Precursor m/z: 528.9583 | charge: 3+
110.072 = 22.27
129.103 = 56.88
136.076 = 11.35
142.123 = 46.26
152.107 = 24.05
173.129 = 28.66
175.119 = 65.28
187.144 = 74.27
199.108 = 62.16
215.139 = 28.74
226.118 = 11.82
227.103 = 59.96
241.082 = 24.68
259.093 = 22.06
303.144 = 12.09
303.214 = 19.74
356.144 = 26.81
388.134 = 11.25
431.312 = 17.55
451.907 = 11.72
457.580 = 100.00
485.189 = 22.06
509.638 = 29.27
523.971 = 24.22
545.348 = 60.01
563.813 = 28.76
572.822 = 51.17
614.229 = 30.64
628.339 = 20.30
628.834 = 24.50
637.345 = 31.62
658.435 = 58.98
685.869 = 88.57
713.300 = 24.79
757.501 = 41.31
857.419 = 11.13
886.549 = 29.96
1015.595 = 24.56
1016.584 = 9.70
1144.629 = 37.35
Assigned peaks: 175.12 -> y1, 303.21 -> y2, 431.31 -> y3, 545.35 -> y4, 658.44 -> y5, 757.50 -> y6, 886.55 -> y7, 1015.60 -> y8, 1144.63 -> y9, 572.82 -> y9++, 637.35 -> y10++, 685.87 -> y11++, 457.58 -> y11+++, 215.14 -> b2, 563.81 -> y9-H2O++, 628.34 -> y10-H2O++, 628.83 -> y10-NH3++, 187.14 -> a2, 199.11 -> internal-TP, 227.10 -> internal-PE, 241.08 -> internal-EE-H2O, 259.09 -> internal-EE, 356.14 -> internal-PEE, 388.13 -> internal-EEE, 485.19 -> internal-PEEE, 614.23 -> internal-PEEEE, 713.30 -> internal-PEEEEV
Possible identities:
* LTPEEEEVINKKR 99%
Modifications: none; Intensity explained: 78%; Precursor neutral mass: 1583.853 Da

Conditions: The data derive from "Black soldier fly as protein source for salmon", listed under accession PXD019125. The material is from Salmo salar. Recorded for this sample: material: skin mucus; time: 7 weeks of feeding. Enzyme: trypsin. Data were collected with HCD fragmentation on Q Exactive.